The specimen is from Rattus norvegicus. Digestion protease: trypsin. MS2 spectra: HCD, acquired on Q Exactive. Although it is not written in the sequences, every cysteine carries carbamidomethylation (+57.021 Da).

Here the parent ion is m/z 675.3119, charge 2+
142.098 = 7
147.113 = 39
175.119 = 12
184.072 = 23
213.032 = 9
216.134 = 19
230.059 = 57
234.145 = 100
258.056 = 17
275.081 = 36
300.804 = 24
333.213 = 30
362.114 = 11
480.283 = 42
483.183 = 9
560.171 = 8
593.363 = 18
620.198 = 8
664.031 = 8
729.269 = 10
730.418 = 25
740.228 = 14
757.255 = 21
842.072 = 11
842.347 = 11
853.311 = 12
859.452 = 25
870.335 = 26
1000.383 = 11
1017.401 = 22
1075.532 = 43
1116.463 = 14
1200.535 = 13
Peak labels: 147.113 y1; 234.145 y2; 333.213 y3; 480.283 y4; 593.363 y5; 730.418 y6; 859.452 y7; 1075.532 y9; 275.081 b2; 362.114 b3; 620.198 b5; 757.255 b6; 870.335 b7; 1017.401 b8; 1116.463 b9; 216.134 y2-H2O; 258.056 b2-NH3; 740.228 b6-NH3; 853.311 b7-NH3; 1000.383 b8-NH3; 842.347 a7; 483.183 internal-SEEH
Possible sequences:
- CNSEEHIFVSK, probability 99%
Mods: only the fixed ones
Formula: C57H88N16O20S
Mass error: +0.8 ppm
Intensity explained: 75%
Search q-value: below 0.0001
Observed mass: 1348.609 Da